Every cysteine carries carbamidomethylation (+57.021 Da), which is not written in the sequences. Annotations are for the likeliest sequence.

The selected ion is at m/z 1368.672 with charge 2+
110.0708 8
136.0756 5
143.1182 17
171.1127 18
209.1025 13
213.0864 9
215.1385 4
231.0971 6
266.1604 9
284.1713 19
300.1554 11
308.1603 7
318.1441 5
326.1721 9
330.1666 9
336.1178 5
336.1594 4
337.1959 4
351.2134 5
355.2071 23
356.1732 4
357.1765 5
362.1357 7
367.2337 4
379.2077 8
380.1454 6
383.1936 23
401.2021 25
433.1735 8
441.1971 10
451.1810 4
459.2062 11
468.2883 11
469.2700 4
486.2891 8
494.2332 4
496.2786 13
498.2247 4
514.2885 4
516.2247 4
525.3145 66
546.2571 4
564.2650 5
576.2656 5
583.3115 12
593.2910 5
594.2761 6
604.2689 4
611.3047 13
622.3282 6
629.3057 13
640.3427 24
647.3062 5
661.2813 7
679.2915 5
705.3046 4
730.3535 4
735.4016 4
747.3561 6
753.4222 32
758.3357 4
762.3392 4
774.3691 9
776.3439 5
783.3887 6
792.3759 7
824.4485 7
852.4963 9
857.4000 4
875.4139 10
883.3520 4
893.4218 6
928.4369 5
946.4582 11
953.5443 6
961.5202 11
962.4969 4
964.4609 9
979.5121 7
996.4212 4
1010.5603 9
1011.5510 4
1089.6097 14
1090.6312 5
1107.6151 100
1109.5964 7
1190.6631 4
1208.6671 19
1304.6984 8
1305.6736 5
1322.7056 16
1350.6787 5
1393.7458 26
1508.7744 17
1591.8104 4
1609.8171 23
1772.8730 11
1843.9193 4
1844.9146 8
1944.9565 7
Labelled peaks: 110.0708 imm H, 136.0756 imm Y, 143.1182 a2, 171.1127 b2, 209.1025 internal AH, 213.0864 internal ET-H2O, 215.1385 internal TL, 231.0971 internal ET, 266.1604 y2-H2O, 284.1713 y2, 300.1554 b3, 330.1666 internal TLD, 337.1959 y3-H2O, 355.2071 y3, 357.1765 internal TPGT, 362.1357 internal DYT-H2O, 379.2077 internal GIAH, 380.1454 internal DYT, 383.1936 b4-H2O, 401.2021 b4, 451.1810 internal DYTA, 459.2062 internal ETLD, 468.2883 y4, 486.2891 a5, 496.2786 b5-H2O, 514.2885 b5, 525.3145 y5, 583.3115 internal PGTVID, 611.3047 b6-H2O, 622.3282 y6-H2O, 629.3057 b6, 640.3427 y6, 753.4222 y7, 774.3691 b7-H2O, 792.3759 b7, 852.4963 y8, 875.4139 b8-H2O, 893.4218 b8, 946.4582 b9-H2O, 953.5443 y9, 964.4609 b9, 1010.5603 y10, 1089.6097 y11-H2O, 1107.6151 y11, 1190.6631 y12-H2O, 1208.6671 y12, 1304.6984 y13-H2O, 1305.6736 y13-NH3, 1322.7056 y13, 1393.7458 y14, 1508.7744 y15, 1591.8104 y16-H2O, 1609.8171 y16, 1772.8730 y17, 1843.9193 y18, 1844.9146 y18 iso1, 1944.9565 y19
Best hit: GIETLDYTAYTDANTPGTVIDGIAHK (confidence 99%)
Modified residues: none
Molecular formula: C120H186N30O43
Bonds covered: 23 of 25
From protein: MSHA pilin protein MshA (VC_0409, H9L4Q5)
Position in protein: 67-92
Observed mass: 2735.329 Da

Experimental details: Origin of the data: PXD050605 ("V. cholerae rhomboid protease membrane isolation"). Taxon: Vibrio cholerae O1 biovar El Tor str. N16961. Sample conditions: strain: N16961; material: membrane fraction; fraction: gel band 10. Digestion enzyme: trypsin. Instrument | Orbitrap Fusion Lumos.